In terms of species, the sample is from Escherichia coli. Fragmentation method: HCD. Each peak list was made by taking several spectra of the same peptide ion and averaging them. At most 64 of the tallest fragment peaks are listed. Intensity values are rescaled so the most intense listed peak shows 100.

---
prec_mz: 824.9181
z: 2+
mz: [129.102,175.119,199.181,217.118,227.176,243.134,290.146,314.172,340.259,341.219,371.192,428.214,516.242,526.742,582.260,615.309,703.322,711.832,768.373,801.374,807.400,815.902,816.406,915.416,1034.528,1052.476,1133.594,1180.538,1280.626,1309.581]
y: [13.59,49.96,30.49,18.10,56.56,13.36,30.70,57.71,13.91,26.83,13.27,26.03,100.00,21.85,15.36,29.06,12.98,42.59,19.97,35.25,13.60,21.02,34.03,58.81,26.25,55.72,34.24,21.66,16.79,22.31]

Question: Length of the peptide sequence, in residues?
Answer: Its length is 14 residues.

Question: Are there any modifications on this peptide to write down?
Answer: None to report.

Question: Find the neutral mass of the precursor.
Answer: Multiplying (m/z − 1.00728) by 2 gives a neutral mass of 1647.822 Da.

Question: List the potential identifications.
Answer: ILLEQHNGEVPEDR
P(correct): 0.99

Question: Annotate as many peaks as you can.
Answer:
- y1, 175.12
- y2, 290.15
- y4, 516.24
- y5, 615.31
- y7, 801.37
- y8, 915.42
- y9, 1052.48
- y9 2+, 526.74
- y10, 1180.54
- y11, 1309.58
- y12 2+, 711.83
- y13 2+, 768.37
- b2, 227.18
- b3, 340.26
- b9, 1034.53
- b10, 1133.59
- y10-NH3 2+, 582.26
- y12-NH3 2+, 703.32
- a2, 199.18
- precursor-NH3 2+, 816.41
- int LE, 243.13
- int LEQ, 371.19

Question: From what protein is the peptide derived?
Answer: Endonuclease III (nth, P0AB83), residues 95 to 108.

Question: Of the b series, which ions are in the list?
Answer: b2, b3, b9 and b10.

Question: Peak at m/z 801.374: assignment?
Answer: m/z 801.374 is y7: the last 7 residues (GEVPEDR), charge 1+.

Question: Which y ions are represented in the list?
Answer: y1, y2, y4, y5, y7, y8, y9, y10, y11, y12 and y13.